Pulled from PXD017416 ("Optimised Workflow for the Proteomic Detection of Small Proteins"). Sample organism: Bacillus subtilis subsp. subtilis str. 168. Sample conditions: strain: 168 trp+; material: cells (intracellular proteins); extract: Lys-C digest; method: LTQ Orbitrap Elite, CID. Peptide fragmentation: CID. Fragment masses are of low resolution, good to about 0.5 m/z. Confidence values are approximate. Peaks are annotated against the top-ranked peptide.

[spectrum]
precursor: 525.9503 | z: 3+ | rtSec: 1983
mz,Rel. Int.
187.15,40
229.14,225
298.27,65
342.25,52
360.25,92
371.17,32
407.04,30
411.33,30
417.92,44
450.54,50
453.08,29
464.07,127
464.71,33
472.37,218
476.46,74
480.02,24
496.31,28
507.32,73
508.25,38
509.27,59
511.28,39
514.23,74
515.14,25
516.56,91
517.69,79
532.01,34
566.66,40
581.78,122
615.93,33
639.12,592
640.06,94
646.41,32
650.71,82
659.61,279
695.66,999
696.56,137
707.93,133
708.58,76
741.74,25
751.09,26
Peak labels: 187.15 [b2], 407.04 [y7^2], 450.54 [y8^2], 464.07 [y12^3], 496.31 [b5-18], 514.23 [b5], 515.14 [b5 isotope], 516.56 [b10^2], 532.01 [y9^2], 581.78 [y10^2], 639.12 [y11^2], 650.71 [b12^2], 695.66 [y12^2]
Possible sequences:
#1 GEIDVYSAPVLREK [secure, 99%]
Modifications: none; Chemical formula: C70H114N18O23; Monoisotopic mass: 1574.8304 Da; Intensity explained: 52%; Bond coverage: 8 of 13; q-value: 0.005; Source protein: Anti-sigma-B factor antagonist (rsbV, P17903); Termini: one end was not made by the enzyme